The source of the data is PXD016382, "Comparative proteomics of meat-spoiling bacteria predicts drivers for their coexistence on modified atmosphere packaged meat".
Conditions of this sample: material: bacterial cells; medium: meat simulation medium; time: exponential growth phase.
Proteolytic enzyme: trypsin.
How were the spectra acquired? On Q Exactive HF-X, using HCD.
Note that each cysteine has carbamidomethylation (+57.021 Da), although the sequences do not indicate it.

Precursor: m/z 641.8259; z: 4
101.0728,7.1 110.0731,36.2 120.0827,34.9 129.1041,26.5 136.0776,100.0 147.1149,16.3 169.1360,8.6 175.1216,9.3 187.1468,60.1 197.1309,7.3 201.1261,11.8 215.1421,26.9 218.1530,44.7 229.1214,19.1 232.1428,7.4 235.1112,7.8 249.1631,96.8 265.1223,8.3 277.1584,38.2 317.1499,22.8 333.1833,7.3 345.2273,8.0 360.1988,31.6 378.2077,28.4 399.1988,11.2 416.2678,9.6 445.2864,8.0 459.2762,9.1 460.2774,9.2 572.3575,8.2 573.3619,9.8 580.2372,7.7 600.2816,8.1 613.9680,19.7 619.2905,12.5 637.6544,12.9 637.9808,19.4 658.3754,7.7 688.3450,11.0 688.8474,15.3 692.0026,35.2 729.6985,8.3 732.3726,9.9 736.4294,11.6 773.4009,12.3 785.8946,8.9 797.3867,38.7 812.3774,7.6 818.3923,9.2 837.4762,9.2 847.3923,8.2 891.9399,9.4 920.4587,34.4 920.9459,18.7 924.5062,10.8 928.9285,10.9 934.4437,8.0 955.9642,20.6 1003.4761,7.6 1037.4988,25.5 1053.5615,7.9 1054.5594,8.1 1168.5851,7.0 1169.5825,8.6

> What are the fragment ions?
{"y1": 147.1149, "y2": 218.1530, "y3": 333.1833, "y7": 797.3867, "y7++": 399.1988, "y8": 934.4437, "y14++": 785.8946, "y16++": 891.9399, "y17+++": 613.9680, "y18++": 955.9642, "y19++": 1037.4988, "y19+++": 692.0026, "y20+++": 729.6985, "b2": 277.1584, "b3": 378.2077, "y1-H2O": 129.1041, "y2-NH3": 201.1261, "b3-H2O": 360.1988, "a2": 249.1631, "internal TI-CO": 187.1468, "internal TI-H2O": 197.1309, "internal TI": 215.1421, "internal YA": 235.1112, "internal YT": 265.1223, "imm(H)": 110.0731, "imm(Y)": 136.0776}

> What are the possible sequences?
- LYTIYAGPDHIEGTVHPTHEDAK	high
Likely co-fragmented peptide: KNNQDFAGQFDNQAGLR (3+), giving y1 175.1216, y3 345.2273, y4 416.2678, b5 600.2816, y6 658.3754, y7 773.4009, b7 818.3923, b9 1003.4761